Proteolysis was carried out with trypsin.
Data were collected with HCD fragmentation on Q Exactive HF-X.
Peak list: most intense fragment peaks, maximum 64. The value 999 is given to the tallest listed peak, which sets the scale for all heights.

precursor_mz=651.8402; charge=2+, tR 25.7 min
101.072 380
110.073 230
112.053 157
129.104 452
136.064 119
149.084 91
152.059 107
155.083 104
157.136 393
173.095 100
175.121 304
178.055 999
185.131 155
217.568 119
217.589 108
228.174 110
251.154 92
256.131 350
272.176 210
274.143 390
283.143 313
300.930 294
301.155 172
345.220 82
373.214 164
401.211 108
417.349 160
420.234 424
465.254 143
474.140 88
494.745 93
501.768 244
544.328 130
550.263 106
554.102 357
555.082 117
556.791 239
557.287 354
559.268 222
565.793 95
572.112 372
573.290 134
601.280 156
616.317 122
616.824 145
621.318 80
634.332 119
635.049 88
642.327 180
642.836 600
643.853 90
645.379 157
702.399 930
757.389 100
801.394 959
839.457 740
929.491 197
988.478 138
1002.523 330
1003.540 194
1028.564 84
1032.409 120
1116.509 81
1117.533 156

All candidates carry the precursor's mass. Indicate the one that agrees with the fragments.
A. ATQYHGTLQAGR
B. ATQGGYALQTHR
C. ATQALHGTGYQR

Candidate A. b and y ions matched: 13 for A, 7 for B and 7 for C.

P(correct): 99%
Marked peaks:
702.399 y7+
839.457 y8+
642.836 precursor-H2O++
420.234 y8++
101.072 immonium Q
557.287 y10-NH3++
1002.523 y9+
283.143 b3-H2O+
175.121 y1+
501.768 y9++
556.791 y10-H2O++
110.073 immonium H
301.155 b3+
645.379 y6+
601.280 b5+
544.328 y5+
616.317 y11++
155.083 b2-H2O+
173.095 b2+
565.793 y10++